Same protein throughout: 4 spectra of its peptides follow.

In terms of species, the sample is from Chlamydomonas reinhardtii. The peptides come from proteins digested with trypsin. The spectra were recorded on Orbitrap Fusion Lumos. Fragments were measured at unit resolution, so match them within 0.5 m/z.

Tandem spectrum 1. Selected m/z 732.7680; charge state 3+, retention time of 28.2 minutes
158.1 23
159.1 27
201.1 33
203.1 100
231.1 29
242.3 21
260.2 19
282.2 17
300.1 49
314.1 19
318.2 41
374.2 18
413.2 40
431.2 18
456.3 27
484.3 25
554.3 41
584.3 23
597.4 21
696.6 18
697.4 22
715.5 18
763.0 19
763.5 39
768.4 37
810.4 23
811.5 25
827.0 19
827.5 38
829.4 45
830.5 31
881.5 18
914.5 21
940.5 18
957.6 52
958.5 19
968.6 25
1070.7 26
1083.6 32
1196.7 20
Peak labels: 260.2 = y2 | 374.2 = y3 | 715.5 = y6 | 829.4 = y7 | 957.6 = y8 | 1070.7 = y9 | 763.0 = y14^2 | 827.5 = y15^2 | 231.1 = b2 | 318.2 = b3 | 431.2 = b4 | 914.5 = b9 | 242.3 = y2-H2O | 584.3 = y5-NH3 | 697.4 = y6-H2O | 811.5 = y7-H2O | 300.1 = b3-H2O | 413.2 = b4-H2O | 203.1 = a2 | 940.5 = y17^2 or y8-NH3 | 958.5 = y8 M+1
Call: MVSIIKGQGLVIKNNNLNLK, probability 0.99

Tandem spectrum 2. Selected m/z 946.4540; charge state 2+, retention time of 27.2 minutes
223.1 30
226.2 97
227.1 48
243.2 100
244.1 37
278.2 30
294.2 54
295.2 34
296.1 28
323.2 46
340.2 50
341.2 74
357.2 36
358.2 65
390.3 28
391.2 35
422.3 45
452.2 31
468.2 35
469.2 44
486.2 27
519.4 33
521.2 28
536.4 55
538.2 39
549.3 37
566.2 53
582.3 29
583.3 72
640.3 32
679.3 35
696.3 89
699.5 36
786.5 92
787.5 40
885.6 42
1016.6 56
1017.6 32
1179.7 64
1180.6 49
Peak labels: 294.2 = y2 | 422.3 = y3 | 536.4 = y4 | 699.5 = y5 | 786.5 = y6 | 885.6 = y7 | 1016.6 = y8 | 1179.7 = y9 | 358.2 = b3 | 486.2 = b4 | 226.2 = b2-H2O | 340.2 = b3-H2O | 341.2 = b3-NH3 | 468.2 = b4-H2O | 469.2 = b4-NH3 | 582.3 = b5-H2O | 583.3 = b5-NH3 | 696.3 = b6-NH3 | 787.5 = y6 M+1 | 1017.6 = y8 M+1 | 1180.6 = y9 M+1
Call: QDNQNLYMVSYNKFK, probability 0.99

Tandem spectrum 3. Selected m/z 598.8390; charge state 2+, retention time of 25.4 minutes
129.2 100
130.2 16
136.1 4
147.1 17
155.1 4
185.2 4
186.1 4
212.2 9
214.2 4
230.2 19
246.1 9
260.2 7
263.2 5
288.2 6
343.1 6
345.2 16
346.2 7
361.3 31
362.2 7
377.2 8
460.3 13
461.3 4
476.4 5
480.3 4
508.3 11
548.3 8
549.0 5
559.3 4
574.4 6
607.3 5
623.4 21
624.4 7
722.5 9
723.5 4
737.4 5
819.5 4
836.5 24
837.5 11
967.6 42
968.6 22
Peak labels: 147.1 = y1 | 260.2 = y2 | 361.3 = y3 | 460.3 = y4 | 623.4 = y5 | 722.5 = y6 | 836.5 = y7 | 967.6 = y8 | 548.3 = y9^2 | 230.2 = b2 | 574.4 = b5 | 737.4 = b6 | 129.2 = y1-H2O | 212.2 = b2-H2O | 343.1 = b3-H2O | 136.1 = immonium Y | 362.2 = y3 M+1 | 461.3 = y4 M+1 | 624.4 = y5 M+1 | 723.5 = y6 M+1 | 837.5 = y7 M+1 | 968.6 = y8 M+1
Call: TKMNVYVTLK, probability 0.99

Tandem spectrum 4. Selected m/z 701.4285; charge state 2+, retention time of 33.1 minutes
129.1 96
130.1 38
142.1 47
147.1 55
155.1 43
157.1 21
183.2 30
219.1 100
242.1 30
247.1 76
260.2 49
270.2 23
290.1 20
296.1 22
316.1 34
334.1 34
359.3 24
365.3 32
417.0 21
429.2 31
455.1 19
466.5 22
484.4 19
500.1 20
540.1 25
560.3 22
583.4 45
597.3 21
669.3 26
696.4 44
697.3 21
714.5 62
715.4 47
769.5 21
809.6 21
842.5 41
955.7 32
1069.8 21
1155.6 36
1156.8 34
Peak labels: 147.1 = y1 | 260.2 = y2 | 359.3 = y3 | 714.5 = y7 | 842.5 = y8 | 955.7 = y9 | 1155.6 = y11 | 247.1 = b2 | 334.1 = b3 | 560.3 = b5 | 129.1 = y1-H2O | 242.1 = y2-H2O | 316.1 = b3-H2O | 429.2 = b4-H2O | 219.1 = a2
Call: M(+15.99)VSIIKGQGLVIK, probability 0.99

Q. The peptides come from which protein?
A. Small ribosomal subunit protein uS2c (rps2, A0A218N8X3).

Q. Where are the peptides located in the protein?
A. QDNQNLYMVSYNKFK (595-609), MVSIIKGQGLVIK (628-640), MVSIIKGQGLVIKNNNLNLK (628-647), TKMNVYVTLK (701-710).

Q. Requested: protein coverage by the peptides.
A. Of 910 residues, they cover 45 (5%).